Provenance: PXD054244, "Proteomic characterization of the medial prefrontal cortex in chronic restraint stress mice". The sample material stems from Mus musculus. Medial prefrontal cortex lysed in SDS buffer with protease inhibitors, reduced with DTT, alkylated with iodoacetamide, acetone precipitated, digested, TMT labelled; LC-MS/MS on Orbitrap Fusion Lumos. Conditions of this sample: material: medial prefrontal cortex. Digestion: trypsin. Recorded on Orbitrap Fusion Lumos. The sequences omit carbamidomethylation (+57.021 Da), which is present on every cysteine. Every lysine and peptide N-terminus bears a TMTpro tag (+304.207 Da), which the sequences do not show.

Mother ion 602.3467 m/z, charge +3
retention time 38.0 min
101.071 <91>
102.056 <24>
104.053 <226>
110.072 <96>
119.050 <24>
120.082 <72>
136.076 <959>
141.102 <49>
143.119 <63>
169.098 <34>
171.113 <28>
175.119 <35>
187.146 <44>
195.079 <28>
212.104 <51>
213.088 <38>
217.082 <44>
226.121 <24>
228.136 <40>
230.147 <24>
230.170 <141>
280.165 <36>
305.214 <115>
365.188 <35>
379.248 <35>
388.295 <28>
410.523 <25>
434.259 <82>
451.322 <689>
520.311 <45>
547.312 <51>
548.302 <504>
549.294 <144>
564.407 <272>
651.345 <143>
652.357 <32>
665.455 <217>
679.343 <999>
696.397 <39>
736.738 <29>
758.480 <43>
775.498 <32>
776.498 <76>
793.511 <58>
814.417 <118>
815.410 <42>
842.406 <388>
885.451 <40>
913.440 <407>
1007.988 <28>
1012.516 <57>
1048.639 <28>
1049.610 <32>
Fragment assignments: 101.071 -> imm. Q, 102.056 -> imm. E, 104.053 -> imm. M, 136.076 -> imm. Y, 143.119 -> int(AV-CO), 171.113 -> int(AV), 228.136 -> int(VQ), 305.214 -> tag ion, 434.259 -> b1, 451.322 -> y1, 520.311 -> a2, 548.302 -> b2, 564.407 -> y2, 651.345 -> a3, 665.455 -> y3, 679.343 -> b3, 775.498 -> y4-H2O, 793.511 -> y4, 814.417 -> a4, 842.406 -> b4, 885.451 -> a5, 913.440 -> b5, 1012.516 -> b6
Likeliest peptide: ENMYAVQTLK (prob. 99%)
Mods: only the fixed ones
Calculated mass: 1804.0050 Da
Cleavages seen: 9 of 9
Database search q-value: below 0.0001
From protein: Epsin-1 (Epn1, Q80VP1)